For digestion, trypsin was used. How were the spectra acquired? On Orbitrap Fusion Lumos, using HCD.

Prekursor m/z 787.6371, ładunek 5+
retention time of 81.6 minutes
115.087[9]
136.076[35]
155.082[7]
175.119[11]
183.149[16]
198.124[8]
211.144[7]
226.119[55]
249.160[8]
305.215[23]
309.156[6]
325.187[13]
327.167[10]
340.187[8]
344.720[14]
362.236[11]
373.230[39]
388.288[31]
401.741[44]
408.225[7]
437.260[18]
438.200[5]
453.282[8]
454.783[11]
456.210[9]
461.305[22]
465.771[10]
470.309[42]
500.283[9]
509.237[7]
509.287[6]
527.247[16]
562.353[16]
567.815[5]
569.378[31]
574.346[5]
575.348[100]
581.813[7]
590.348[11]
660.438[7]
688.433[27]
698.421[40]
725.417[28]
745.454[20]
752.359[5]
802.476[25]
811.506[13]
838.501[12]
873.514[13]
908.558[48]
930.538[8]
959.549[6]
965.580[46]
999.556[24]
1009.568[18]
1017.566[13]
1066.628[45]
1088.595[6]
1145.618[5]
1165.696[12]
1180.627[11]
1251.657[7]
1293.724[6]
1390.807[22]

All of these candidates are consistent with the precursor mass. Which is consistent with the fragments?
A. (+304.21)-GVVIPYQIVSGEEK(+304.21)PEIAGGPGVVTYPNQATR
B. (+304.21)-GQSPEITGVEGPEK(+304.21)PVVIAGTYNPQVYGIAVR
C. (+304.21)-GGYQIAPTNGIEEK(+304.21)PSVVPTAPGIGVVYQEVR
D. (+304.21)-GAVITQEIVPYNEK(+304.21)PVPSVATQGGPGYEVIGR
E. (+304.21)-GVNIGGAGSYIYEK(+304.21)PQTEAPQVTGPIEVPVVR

E, sequence (+304.21)-GVNIGGAGSYIYEK(+304.21)PQTEAPQVTGPIEVPVVR. Matched b and y ions stand at 3 for A, 4 for B, 2 for C, 2 for D and 23 for E.

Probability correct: 0.99
Fragment assignments: 575.348 b3; 226.119 int(PQ); 908.558 y8; 965.580 y9; 1066.628 y10; 470.309 y4; 698.421 y6; 136.076 imm. Y; 569.378 y5; 725.417 int(YEK(+304.21)); 688.433 b4; 802.476 b6; 999.556 b9-H2O; 305.215 tag ion; 1390.807 y13; 461.305 b2; 745.454 b5; 1009.568 b14^2; 562.353 int(EK(+304.21)); 183.149 int(PI-CO); 527.247 int(SYIY); 873.514 b7; 811.506 y7; 1017.566 b9; 325.187 int(PQV); 1165.696 y11; 838.501 int(IYEK(+304.21)); 454.783 y8^2; 175.119 y1; 1180.627 b10; 362.236 b1; 327.167 int(PQT); 456.210 int(PQTE); 453.282 y4-NH3; 340.187 int(PIE); 198.124 int(PQ-CO); 930.538 b8; 211.144 int(PI); 660.438 a4; 155.082 int(GP); 1293.724 b11; 309.156 int(PQT-H2O); 574.346 y11-H2O^2